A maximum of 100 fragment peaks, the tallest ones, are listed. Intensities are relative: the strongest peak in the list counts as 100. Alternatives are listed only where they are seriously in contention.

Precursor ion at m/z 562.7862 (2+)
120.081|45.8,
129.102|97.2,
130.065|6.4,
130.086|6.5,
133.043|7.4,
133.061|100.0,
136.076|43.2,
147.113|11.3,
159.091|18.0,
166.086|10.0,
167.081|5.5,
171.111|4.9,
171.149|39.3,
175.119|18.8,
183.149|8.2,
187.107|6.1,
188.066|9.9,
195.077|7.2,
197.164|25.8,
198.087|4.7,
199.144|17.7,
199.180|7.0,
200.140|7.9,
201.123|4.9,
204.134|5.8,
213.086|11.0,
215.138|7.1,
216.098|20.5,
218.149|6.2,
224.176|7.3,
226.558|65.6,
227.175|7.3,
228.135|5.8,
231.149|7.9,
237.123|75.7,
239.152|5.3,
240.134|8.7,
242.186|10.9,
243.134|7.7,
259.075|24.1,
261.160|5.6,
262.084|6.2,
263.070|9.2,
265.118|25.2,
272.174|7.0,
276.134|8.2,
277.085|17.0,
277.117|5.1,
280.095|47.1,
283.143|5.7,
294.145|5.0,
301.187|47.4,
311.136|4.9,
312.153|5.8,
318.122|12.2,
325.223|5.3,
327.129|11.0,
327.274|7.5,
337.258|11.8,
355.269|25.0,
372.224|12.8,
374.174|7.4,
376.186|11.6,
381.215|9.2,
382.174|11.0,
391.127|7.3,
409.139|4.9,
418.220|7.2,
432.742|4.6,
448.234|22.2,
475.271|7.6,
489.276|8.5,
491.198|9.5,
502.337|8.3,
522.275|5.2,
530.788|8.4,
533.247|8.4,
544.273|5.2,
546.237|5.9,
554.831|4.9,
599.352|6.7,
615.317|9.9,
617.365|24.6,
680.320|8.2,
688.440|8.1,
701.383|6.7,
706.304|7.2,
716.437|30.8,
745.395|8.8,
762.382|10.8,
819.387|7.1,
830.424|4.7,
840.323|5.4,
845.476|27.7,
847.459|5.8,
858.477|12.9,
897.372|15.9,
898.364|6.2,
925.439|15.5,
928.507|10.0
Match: KLIFDVEM[+15.9949]N
Assignment confidence: 99%
Not ruled out: none close
Mods: oxidation on M8
Chemical formula: C50H81N11O16S
Theoretical neutral mass: 1123.5583 Da
Intensity explained: 31%
Protein match: 3-methyl-2-oxobutanoate dehydrogenase subunit VorB (CBS1_01015, A0ABX5QPV0)
Residues: 301-309
Taxon: Fervidobacterium changbaicum
Peptide ends: one end was not made by the enzyme
Stretches of unproven order: K1-L2
Marked peaks:
- F immonium, 120.081
- y1, 133.061
- y2-CH4SO, 216.098
- b2-H2O, 224.176
- b2, 242.186
- y2-H2O, 262.084
- y2-NH3, 263.070
- y2, 280.095
- a3, 327.274
- b3-H2O, 337.258
- b3, 355.269
- int IFD, 376.186
- y3-H2O, 391.127
- y3, 409.139
- b4, 502.337
- prec-CH4SO++, 530.788
- b5-H2O, 599.352
- b5, 617.365
- a6, 688.440
- y6-CH4SO, 706.304
- b6, 716.437
- y7-CH4SO, 819.387
- b7, 845.476
- b8-CH4SO, 928.507

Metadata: The sample was obtained from Fervidobacterium changbaicum. Sample details: strain: CBS-1; genome: CP026721. Proteins were proteolysed with trypsin. Run on Orbitrap Exploris 480.